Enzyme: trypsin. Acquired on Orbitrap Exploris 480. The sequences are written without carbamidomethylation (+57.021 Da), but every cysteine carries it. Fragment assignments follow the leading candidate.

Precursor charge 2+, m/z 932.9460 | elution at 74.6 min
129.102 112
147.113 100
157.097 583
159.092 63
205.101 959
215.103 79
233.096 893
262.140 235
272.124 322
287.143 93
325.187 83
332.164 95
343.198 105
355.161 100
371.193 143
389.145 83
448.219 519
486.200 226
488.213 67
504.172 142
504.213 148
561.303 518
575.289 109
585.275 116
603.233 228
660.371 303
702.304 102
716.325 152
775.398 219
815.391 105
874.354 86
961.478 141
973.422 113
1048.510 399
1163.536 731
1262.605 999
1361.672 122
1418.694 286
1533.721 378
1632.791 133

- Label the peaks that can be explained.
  {"1262.61": "y10", "205.10": "a2", "233.10": "b2", "1163.54": "y9", "157.10": "internal GV", "448.22": "y3", "561.30": "y4", "1048.51": "y8", "1533.72": "y13", "272.12": "internal VDG", "660.37": "y5", "1418.69": "y12", "262.14": "y2", "486.20": "b5-H2O", "775.40": "y6", "504.21": "b5", "371.19": "internal VDGV", "504.17": "internal DSWD", "961.48": "y7", "1632.79": "y14", "1361.67": "y11", "585.28": "b6-H2O", "129.10": "y1-H2O", "147.11": "y1", "332.16": "b3", "389.15": "internal DSW", "215.10": "internal VD", "488.21": "internal VDSW", "159.09": "immonium W"}

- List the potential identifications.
  1. TMVDGVVDSWDVLWDK (prob. 99%)

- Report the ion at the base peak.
  Assignment for m/z 1262.605: y10, i.e. the last 10 residues (VDSWDVLWDK), charge 1+.

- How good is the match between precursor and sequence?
  The m/z calculates to 932.9429, so the error is +3.3 ppm.

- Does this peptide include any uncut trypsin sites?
  No missed cleavages.

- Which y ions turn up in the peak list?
  y1, y2, y3, y4, y5, y6, y7, y8, y9, y10, y11, y12, y13 and y14.